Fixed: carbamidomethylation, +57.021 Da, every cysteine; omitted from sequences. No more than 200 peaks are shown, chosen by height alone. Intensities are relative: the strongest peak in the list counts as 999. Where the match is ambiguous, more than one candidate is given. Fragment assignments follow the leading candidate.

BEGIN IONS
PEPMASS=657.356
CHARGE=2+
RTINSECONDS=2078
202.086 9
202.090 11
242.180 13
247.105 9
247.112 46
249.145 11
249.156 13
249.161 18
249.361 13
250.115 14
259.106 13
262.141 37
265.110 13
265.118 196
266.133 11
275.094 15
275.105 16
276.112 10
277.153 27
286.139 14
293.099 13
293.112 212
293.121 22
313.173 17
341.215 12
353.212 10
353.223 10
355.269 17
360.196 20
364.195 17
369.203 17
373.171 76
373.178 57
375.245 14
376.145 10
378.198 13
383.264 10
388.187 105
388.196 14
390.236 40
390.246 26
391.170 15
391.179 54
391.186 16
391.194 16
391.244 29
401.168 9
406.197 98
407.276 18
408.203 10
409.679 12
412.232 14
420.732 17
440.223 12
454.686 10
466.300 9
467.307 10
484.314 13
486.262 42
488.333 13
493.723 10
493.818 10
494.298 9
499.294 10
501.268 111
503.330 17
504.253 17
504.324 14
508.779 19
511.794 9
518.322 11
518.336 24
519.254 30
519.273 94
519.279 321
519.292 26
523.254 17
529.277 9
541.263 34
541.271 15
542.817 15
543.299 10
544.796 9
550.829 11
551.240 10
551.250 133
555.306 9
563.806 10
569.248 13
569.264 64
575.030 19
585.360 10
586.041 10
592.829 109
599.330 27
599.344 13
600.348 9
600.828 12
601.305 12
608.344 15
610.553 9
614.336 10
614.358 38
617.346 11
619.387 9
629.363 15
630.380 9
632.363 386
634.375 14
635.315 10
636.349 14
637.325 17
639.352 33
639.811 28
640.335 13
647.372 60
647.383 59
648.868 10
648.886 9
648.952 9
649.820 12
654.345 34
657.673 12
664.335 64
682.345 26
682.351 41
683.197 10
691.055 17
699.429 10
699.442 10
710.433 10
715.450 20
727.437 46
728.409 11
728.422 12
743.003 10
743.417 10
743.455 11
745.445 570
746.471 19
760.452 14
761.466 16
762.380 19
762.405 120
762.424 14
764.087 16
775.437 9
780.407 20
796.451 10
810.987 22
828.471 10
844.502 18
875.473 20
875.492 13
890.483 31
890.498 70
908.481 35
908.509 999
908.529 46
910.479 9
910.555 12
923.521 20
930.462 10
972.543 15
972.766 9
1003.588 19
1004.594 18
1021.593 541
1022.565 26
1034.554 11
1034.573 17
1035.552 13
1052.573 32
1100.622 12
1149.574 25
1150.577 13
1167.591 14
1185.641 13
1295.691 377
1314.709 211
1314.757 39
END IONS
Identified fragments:
- int(YI-CO), 249.161
- y2, 262.141
- a2, 265.118
- b2-H2O, 275.105
- int(YI), 277.153
- b2, 293.112
- int(LLK), 355.269
- y3-H2O, 373.171
- a3, 378.198
- b3-H2O, 388.187
- int(IYL), 390.236
- y3, 391.179
- b3, 406.197
- int(LLKE), 484.314
- y4-H2O, 501.268
- int(YLLK), 518.336
- y4, 519.279
- a4, 541.263
- b4-H2O, 551.250
- b4, 569.264
- y9++, 592.829
- y5-H2O, 614.358
- y5, 632.363
- a5, 654.345
- b5-H2O, 664.335
- b5, 682.345
- y6-H2O, 727.437
- y6-NH3, 728.422
- y6, 745.445
- y7-H2O, 890.498
- y7, 908.509
- b7, 923.521
- y8-H2O, 1003.588
- y8-H2O 13C, 1004.594
- y8, 1021.593
- b8-H2O, 1034.573
- b8-NH3, 1035.552
- b8, 1052.573
- b9-H2O, 1149.574
- b9-H2O 13C, 1150.577
- b9, 1167.591
What it could be:
  EYIYLLKEDK: very high
Monoisotopic mass: 1312.6915 Da
Matched intensity: 61%
Cleavages seen: 9 of 9
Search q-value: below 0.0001

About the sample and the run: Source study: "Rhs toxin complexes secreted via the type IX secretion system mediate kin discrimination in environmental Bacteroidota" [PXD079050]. The biological material was derived from Chryseobacterium nematophagum. The sample: material: culture supernatant (secreted proteins); time: overnight culture; extract: TCA precipitation. Protease used: trypsin. Acquisition was done on timsTOF HT.